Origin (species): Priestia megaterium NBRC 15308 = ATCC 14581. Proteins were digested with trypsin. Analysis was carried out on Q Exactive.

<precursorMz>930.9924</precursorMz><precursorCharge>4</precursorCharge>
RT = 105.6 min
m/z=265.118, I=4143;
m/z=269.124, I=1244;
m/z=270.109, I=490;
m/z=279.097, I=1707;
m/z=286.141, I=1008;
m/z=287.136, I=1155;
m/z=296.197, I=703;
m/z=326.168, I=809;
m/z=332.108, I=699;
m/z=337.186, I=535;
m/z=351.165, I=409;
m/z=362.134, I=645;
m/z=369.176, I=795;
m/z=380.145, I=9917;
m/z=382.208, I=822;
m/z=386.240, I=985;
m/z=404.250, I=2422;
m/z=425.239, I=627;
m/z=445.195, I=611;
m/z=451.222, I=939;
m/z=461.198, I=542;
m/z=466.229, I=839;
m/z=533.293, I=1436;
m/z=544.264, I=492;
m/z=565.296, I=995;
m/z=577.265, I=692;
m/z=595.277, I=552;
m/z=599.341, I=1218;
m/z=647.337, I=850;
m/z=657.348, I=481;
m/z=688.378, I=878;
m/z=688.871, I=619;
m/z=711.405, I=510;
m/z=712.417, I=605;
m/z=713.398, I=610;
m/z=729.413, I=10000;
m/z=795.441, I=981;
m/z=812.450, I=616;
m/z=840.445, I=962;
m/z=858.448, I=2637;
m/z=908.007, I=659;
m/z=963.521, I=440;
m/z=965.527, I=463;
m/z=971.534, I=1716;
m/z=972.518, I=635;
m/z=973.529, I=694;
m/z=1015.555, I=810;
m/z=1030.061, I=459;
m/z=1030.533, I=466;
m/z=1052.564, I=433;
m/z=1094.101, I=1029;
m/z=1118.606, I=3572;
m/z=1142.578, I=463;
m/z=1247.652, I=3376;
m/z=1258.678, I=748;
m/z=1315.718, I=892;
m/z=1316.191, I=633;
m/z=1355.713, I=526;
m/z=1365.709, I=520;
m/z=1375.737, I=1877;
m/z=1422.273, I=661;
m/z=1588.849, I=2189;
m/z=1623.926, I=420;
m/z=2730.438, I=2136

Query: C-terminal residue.
Lysine (K).

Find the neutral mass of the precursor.
With 1.00728 as the proton mass, (m/z − 1.00728) × 4 = 3719.940 Da.

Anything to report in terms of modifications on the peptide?
No modifications to list.

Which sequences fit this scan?
TYDVAQSLLTDDVLKEDLLGGVKEFIEPVEGTVK
Conf.: 0.99

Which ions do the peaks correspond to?
b2 (265.12), int. AQS-H2O (269.12), int. YD (279.10), int. DVA (286.14), int. AQS (287.14), int. EPV (326.17), int. TDD (332.11), b3-H2O (362.13), b3 (380.15), y4-H2O (386.24), y4 (404.25), int. LTDD (445.20), b4-H2O (461.20), y5 (533.29), y12²⁺ (688.38), y7-H2O (711.41), y7 (729.41), y8-H2O (840.45), y8 (858.45), y17²⁺ (908.01), y18²⁺ (965.53), y9 (971.53), y19²⁺ (1030.06), b28³⁺ (1030.53), y20²⁺ (1094.10), y10 (1118.61), y11 (1247.65), y25²⁺ (1365.71), y12 (1375.74), y26²⁺ (1422.27), y15 (1588.85), y25 (2730.44)

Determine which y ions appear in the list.
y4, y5, y7, y8, y9, y10, y11, y12, y15, y17, y18, y19, y20, y25 and y26.

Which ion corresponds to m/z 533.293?
At m/z 533.293 the ion is y5, which denotes the last 5 residues (EGTVK), charge 1+.

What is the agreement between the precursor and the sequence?
By calculation the m/z is 930.9922, which means an error of +0.2 ppm.